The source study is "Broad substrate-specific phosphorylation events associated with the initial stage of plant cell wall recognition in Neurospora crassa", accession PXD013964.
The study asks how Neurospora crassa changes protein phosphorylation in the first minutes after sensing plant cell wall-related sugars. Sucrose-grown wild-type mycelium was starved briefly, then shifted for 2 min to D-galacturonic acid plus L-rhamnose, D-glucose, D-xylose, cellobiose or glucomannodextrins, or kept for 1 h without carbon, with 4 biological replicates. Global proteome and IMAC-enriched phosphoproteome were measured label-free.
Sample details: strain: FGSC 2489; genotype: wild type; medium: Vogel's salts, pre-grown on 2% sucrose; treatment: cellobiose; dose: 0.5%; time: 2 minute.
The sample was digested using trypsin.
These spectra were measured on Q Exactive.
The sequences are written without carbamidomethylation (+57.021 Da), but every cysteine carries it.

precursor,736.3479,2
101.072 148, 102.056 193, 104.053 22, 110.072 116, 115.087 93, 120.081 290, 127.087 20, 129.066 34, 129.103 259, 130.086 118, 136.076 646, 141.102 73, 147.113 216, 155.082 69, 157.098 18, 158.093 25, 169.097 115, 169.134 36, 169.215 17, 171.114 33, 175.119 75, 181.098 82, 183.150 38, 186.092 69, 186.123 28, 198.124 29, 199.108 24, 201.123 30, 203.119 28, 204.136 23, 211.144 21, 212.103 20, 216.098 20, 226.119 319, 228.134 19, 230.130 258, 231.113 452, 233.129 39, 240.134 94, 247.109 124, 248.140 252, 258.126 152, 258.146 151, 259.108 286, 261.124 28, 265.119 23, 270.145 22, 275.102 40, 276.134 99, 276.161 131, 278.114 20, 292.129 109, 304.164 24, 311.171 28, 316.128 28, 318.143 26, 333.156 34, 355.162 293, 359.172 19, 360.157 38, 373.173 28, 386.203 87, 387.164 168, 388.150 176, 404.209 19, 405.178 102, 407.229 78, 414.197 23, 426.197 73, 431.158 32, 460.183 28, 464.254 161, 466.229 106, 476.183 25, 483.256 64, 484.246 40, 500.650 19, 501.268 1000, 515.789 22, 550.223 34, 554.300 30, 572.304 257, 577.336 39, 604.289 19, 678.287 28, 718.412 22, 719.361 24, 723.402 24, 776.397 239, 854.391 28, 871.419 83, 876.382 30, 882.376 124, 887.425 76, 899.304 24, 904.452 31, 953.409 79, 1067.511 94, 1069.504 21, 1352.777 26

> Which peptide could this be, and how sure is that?
QFEYQGFAPQEK
Estimated confidence: almost certain

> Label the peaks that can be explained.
[(101.072, "a(1)"), (102.056, "imm. E"), (120.081, "imm. F"), (129.103, "y(1)-18"), (130.086, "y(1)-17"), (136.076, "imm. Y"), (141.102, "internal AP-28"), (147.113, "y(1)"), (169.097, "internal AP"), (198.124, "internal PQ-28"), (226.119, "internal PQ"), (248.140, "a(2)"), (258.126, "b(2)-18"), (258.146, "y(2)-18"), (259.108, "b(2)-17"), (276.134, "b(2)"), (292.129, "internal YQ"), (333.156, "internal QGF"), (355.162, "internal PQE"), (386.203, "y(3)-18"), (387.164, "b(3)-18"), (388.150, "b(3)-17"), (404.209, "y(3)"), (405.178, "b(3)"), (426.197, "internal APQE"), (483.256, "y(4)-18"), (484.246, "y(4)-17"), (501.268, "y(4)"), (550.223, "b(4)-18"), (554.300, "y(5)-18"), (572.304, "y(5)"), (678.287, "b(5)-18"), (719.361, "y(6)"), (776.397, "y(7)"), (882.376, "b(7)-18"), (887.425, "y(8)-17"), (904.452, "y(8)"), (953.409, "b(8)-18"), (1067.511, "y(9)")]

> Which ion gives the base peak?
m/z 501.268 is labelled y(4), which refers to the last 4 residues (PQEK), charge 1+.

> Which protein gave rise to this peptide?
Large ribosomal subunit protein mL50 (mrpl13, Q7S711), residues 167 to 178.

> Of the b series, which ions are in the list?
b2 and b3.